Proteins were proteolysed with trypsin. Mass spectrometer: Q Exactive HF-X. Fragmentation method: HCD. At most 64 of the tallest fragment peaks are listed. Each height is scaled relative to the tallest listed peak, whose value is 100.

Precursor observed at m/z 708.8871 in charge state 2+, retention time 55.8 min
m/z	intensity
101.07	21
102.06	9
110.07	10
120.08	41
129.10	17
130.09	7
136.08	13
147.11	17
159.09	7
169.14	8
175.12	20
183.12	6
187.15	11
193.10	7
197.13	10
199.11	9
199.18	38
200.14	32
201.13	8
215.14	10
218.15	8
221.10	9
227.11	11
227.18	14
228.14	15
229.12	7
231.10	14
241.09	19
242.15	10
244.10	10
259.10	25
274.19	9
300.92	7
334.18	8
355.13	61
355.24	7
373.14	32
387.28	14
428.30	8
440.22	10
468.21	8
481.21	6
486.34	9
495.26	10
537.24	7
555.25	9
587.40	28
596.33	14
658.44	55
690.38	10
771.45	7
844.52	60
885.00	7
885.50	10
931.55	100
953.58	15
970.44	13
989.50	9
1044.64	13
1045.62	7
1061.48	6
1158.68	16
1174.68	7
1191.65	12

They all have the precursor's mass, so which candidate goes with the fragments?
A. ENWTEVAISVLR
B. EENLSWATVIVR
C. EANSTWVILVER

B - EENLSWATVIVR. Matched b and y ion counts: 5 for A, 11 for B and 1 for C.

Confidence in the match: 99%
Assignments:
y8 931.55
b3-18 355.13
y7 844.52
y6 658.44
b3 373.14
int(NL-28) 200.14
y5 587.40
b2 259.10
y1 175.12
b2-18 241.09
y10 1158.68
int(NL) 228.14
a2 231.10
y3 387.28
y9 1044.64
int(EN) 244.10
b5-18 555.25
y2 274.19
y4 486.34
a1 102.06
b4-18 468.21
int(LS) 201.13
imm. W 159.09
int(LS-18) 183.12